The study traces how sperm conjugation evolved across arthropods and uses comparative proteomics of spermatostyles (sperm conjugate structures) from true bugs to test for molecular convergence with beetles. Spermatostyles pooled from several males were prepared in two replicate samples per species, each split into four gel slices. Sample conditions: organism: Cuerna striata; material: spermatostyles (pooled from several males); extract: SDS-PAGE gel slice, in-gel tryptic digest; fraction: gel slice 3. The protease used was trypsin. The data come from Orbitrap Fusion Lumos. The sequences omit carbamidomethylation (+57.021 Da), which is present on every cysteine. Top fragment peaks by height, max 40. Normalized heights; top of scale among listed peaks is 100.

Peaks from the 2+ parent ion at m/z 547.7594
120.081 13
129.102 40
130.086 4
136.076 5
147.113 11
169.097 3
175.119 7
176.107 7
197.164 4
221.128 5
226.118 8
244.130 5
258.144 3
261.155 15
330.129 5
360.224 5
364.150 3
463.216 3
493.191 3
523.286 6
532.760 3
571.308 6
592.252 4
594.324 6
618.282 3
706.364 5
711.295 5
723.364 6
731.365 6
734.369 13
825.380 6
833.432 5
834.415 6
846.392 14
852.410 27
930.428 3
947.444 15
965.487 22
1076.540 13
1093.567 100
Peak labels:
y1: 147.113
y5: 618.282
y6: 731.365
y7: 846.392
y8: 947.444
b3: 364.150
y1-H2O: 129.102
y1-NH3: 130.086
y2-NH3: 258.144
a2: 221.128
imm(F): 120.081
Best match: FTDLNDNQK
Chance of being right: 99%
Modified residues: none
Explained intensity: 28%
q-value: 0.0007
Stretches of unproven order: N5-Q8